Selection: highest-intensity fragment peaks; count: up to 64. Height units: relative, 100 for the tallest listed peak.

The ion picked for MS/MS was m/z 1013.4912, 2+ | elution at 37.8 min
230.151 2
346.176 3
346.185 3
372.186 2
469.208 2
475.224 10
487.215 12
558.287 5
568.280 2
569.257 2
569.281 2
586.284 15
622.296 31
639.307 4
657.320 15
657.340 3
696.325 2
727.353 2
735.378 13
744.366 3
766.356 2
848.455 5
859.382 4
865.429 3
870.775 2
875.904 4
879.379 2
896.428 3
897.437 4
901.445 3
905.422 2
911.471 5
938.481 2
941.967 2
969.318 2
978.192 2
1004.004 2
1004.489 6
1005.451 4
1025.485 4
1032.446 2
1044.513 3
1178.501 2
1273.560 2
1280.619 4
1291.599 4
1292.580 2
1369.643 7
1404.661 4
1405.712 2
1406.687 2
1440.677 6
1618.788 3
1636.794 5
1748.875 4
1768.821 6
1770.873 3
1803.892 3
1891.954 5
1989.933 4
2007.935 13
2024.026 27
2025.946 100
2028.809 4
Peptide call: [+57.0215]-SLGGDVASDGDFLIFEGNR [medium, 70%]
Peak identities: y3+ (346.185), y4+ (475.224), y5+ (622.296), y6+ (735.378), y7+ (848.455), y12+ (1369.643), y13+ (1440.677), y17+ (1768.821), b4+ (372.186), b5+ (487.215), b6+ (586.284), b7+ (657.320), b8+ (744.366), b9+ (859.382), b12+ (1178.501), b13+ (1291.599), b14+ (1404.661), y17-H2O++ (875.904), b5-H2O+ (469.208), b6-H2O+ (568.280), b7-H2O+ (639.307), b13-H2O+ (1273.560), a2+ (230.151), a6+ (558.287), parent-H2O++ (1004.489), parent+ (2025.946)

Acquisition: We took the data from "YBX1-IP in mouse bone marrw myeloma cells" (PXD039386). In terms of species, the sample is from Mus musculus. Experimental condition: material: bone marrow myeloma cells; treatment: immunoprecipitation with anti-YBX1 antibody; extract: YBX1 immunoprecipitate, in-gel trypsin digest. Cleaved with trypsin. Fragmentation: CID; instrument: Q Exactive HF.